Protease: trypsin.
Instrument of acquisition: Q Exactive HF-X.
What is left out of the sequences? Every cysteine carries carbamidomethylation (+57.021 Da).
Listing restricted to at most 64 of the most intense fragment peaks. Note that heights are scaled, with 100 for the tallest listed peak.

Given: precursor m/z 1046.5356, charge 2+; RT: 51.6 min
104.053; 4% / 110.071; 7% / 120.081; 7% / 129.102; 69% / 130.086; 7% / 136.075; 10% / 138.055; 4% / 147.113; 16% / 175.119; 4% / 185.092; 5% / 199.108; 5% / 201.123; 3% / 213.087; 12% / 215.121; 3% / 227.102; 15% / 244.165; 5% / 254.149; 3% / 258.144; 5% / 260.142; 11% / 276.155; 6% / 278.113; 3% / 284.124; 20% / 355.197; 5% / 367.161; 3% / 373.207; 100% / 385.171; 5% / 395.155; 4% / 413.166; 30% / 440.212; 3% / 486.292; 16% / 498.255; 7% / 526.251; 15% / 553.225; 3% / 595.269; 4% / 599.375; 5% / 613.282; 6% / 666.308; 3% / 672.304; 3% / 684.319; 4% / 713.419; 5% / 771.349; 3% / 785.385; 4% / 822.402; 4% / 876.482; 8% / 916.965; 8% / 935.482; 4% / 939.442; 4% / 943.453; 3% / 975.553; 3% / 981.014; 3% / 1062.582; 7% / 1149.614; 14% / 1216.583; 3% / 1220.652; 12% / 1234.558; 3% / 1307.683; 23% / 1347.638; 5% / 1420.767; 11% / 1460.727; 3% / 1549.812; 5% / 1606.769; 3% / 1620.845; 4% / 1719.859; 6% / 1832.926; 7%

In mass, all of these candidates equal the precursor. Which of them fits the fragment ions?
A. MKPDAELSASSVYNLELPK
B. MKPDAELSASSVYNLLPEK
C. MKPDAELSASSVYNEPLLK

Answer: B
Matched fragment ions of the b and y series: 23 for A, 25 for B and 20 for C.

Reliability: 99%
Peak identities:
- M immonium, 104.053
- y1-18, 129.102
- y1-17, 130.086
- Y immonium, 136.075
- y1, 147.113
- int(PD-28), 185.092
- int(PE-28), 199.108
- int(LS), 201.123
- int(PD), 213.087
- int(PE), 227.102
- y2-18, 258.144
- b2, 260.142
- y2, 276.155
- int(YN), 278.113
- int(PDA), 284.124
- y3-18, 355.197
- y3, 373.207
- int(PDAE), 413.166
- y4, 486.292
- int(PDAEL), 526.251
- y5, 599.375
- int(PDAELS), 613.282
- b6, 672.304
- y6, 713.419
- b7, 785.385
- y7, 876.482
- y17(2+), 916.965
- b9, 943.453
- y8, 975.553
- y18(2+), 981.014
- y9, 1062.582
- y10, 1149.614
- b12, 1216.583
- y11, 1220.652
- y12, 1307.683
- y13, 1420.767
- y14, 1549.812
- b15, 1606.769
- y15, 1620.845
- b16, 1719.859
- y17, 1832.926